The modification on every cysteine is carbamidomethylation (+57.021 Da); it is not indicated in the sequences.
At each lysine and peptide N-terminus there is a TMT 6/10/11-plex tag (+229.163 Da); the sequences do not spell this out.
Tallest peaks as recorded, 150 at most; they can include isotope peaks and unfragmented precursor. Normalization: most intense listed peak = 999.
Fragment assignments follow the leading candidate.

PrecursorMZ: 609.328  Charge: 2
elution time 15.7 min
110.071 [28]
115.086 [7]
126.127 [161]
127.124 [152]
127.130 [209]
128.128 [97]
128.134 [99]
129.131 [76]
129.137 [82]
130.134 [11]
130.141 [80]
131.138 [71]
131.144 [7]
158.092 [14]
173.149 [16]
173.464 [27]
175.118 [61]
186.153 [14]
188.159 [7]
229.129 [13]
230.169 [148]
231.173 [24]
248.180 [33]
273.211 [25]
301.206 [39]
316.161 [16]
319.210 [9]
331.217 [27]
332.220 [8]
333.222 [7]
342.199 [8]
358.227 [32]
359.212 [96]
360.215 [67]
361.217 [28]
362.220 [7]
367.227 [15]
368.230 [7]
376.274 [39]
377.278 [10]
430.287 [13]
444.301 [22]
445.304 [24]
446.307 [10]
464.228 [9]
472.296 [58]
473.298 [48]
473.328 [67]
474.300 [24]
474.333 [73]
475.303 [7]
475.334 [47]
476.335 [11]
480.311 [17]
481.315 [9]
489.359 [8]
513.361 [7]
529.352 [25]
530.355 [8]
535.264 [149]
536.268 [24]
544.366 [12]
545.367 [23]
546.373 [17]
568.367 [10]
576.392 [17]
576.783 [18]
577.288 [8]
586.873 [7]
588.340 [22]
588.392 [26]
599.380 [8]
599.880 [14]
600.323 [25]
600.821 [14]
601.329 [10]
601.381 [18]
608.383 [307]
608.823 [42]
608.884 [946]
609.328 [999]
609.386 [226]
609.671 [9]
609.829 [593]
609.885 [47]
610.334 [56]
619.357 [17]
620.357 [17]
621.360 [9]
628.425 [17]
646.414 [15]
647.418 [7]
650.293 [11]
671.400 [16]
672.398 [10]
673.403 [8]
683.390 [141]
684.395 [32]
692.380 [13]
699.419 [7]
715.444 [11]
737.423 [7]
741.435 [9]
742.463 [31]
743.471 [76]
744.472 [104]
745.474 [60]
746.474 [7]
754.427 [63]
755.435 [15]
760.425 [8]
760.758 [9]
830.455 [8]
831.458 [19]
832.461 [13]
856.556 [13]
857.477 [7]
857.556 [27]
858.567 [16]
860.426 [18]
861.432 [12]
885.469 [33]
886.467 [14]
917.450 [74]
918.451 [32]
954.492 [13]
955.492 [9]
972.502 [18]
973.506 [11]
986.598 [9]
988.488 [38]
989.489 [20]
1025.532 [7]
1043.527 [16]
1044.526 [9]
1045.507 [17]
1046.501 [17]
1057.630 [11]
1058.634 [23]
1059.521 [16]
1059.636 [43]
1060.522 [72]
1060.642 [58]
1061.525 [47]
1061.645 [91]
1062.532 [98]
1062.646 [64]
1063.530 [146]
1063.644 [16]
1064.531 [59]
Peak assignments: {"175.118": "y1", "464.228": "y4", "535.264": "y5", "650.293": "y6", "860.426": "y8", "917.450": "y9", "301.206": "b1", "358.227": "b2", "568.367": "b4", "683.390": "b5", "754.427": "b6", "885.469": "b7", "972.502": "b8", "1043.527": "b9", "158.092": "y1-NH3", "229.129": "y2-NH3", "316.161": "y3-NH3", "954.492": "b8-H2O", "1025.532": "b9-H2O", "273.211": "a1", "857.477": "a7", "600.323": "prec-H2O++", "609.328": "prec++", "230.169": "cleaved tag", "126.127": "reporter ion", "127.124": "reporter ion", "127.130": "reporter ion", "128.128": "reporter ion", "128.134": "reporter ion", "129.131": "reporter ion", "129.137": "reporter ion", "130.134": "reporter ion", "130.141": "reporter ion", "131.138": "reporter ion", "131.144": "reporter ion", "231.173": "cleaved tag isotope", "536.268": "y5 isotope", "600.821": "prec-H2O++ isotope", "609.829": "prec++ isotope", "610.334": "prec++ 2nd isotope", "684.395": "b5 isotope", "755.435": "b6 isotope", "861.432": "y8 isotope", "886.467": "b7 isotope", "918.451": "y9 isotope", "955.492": "b8-H2O isotope", "973.506": "b8 isotope", "1044.526": "b9 isotope"}
Candidate: AGPIDAMSAR 0.99
Calculated monoisotopic mass: 1216.6437 Da
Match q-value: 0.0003
Protein match: Uncharacterized protein (CTHT_0022450, G0S439)
Residues: 38-47
Measured neutral mass: 1216.641 Da
Residues whose order the peaks leave open: P3-I4

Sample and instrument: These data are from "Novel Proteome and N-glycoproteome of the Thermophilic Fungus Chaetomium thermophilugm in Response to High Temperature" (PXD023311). Sample species: Thermochaetoides thermophila. Sample conditions: strain: CGMCC 3.17990; material: mycelium; medium: CCM medium; time: 3 days growth; temperature: 30, 50 and 55 °C mixed in one TMT set; fraction: 4. Digestion of the proteins employed trypsin. Instrument: Q Exactive Plus, HCD.